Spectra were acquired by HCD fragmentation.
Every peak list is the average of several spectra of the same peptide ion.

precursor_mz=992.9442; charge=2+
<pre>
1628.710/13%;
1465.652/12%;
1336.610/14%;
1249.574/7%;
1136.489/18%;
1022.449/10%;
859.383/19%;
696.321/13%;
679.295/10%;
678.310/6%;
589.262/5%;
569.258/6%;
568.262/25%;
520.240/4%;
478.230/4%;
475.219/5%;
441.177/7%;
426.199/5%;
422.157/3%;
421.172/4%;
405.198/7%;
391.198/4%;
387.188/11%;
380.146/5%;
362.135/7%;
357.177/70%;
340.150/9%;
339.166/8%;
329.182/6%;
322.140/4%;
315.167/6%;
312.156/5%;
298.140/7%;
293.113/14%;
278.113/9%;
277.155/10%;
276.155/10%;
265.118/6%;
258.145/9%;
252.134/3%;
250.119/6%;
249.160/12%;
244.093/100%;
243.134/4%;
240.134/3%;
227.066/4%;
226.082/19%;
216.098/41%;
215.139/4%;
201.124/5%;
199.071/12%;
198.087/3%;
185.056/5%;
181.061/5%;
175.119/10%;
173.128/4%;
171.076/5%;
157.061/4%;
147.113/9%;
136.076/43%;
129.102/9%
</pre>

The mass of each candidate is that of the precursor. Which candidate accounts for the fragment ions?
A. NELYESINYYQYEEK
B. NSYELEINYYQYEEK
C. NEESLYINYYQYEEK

A.

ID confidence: high
Identified fragments: b2 = 244.093; b3 = 357.177; imm Y = 136.076; a2 = 216.098; y4 = 568.262; y6 = 859.383; b2-H2O = 226.082; y8 = 1136.489; y10 = 1336.610; YE internal = 293.113; y12 = 1628.710; y5 = 696.321; y11 = 1465.652; LY-CO internal = 249.160; y3-H2O = 387.188; y2 = 276.155; y5-NH3 = 679.295; y7 = 1022.449; LY internal = 277.155; y1-H2O = 129.102; y2-H2O = 258.145; y1 = 147.113; NY internal = 278.113; b3-NH3 = 340.150; b3-H2O = 339.166; y9 = 1249.574; NYY internal = 441.177; y3 = 405.198; YES-H2O internal = 362.135; NY-CO internal = 250.119; SIN internal = 315.167; a3 = 329.182; y4 isotope = 569.258; YE-CO internal = 265.118; y5-H2O = 678.310; SI internal = 201.124; YES internal = 380.146; b4 = 520.240; SINY internal = 478.230; SI-CO internal = 173.128; INY internal = 391.198; EL-CO internal = 215.139; QYE internal = 421.172; b2-NH3 = 227.066; EL internal = 243.134; YEE internal = 422.157